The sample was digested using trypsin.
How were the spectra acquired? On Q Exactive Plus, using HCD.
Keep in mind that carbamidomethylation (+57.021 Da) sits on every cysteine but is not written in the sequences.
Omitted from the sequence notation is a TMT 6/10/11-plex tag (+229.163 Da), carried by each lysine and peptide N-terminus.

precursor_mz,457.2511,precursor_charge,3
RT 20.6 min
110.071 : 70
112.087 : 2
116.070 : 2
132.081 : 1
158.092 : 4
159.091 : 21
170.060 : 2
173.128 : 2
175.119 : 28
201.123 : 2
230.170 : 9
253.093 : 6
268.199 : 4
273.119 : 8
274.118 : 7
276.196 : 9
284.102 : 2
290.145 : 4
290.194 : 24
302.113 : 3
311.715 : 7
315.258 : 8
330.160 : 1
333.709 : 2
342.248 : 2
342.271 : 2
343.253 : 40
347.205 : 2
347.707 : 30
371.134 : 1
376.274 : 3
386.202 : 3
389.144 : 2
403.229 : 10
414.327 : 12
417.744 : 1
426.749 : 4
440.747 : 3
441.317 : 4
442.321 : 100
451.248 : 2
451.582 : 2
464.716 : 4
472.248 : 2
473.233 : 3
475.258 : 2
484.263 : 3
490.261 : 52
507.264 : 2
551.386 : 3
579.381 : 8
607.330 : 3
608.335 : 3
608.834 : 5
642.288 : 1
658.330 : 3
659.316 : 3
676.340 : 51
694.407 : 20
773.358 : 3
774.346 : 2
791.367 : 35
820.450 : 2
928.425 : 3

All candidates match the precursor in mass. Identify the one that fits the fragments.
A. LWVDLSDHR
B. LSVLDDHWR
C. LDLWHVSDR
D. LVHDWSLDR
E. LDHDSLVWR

D, namely LVHDWSLDR. The counts of b and y ions that match are 2 for A, 2 for B, 3 for C, 16 for D and 2 for E.

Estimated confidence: near certain
Assigned peaks: immonium H 110.07, immonium R-NH3 112.09, y1-NH3 158.09, immonium W 159.09, int(SL-CO) 173.13, y1 175.12, int(SL) 201.12, cleaved tag 230.17, int(HD) 253.09, y2-NH3 273.12, int(WS) 274.12, y2 290.15, b3++ 290.19, int(DW) 302.11, a1 315.26, y5-NH3++ 330.16, b1 343.25, b4++ 347.71, int(DWS-H2O) 371.13, y3-NH3 386.20, int(DWS) 389.14, y3 403.23, a2 414.33, b5++ 440.75, b2 442.32, parent-H2O+++ 451.25, parent-H2O+++ iso1 451.58, y7++ 464.72, y4-H2O 472.25, y4-NH3 473.23, b6-H2O++ 475.26, b6++ 484.26, y4 490.26, a3 551.39, b3 579.38, y5-H2O 658.33, y5-NH3 659.32, y5 676.34, b4 694.41, y6-H2O 773.36, y6-NH3 774.35, y6 791.37, y7 928.43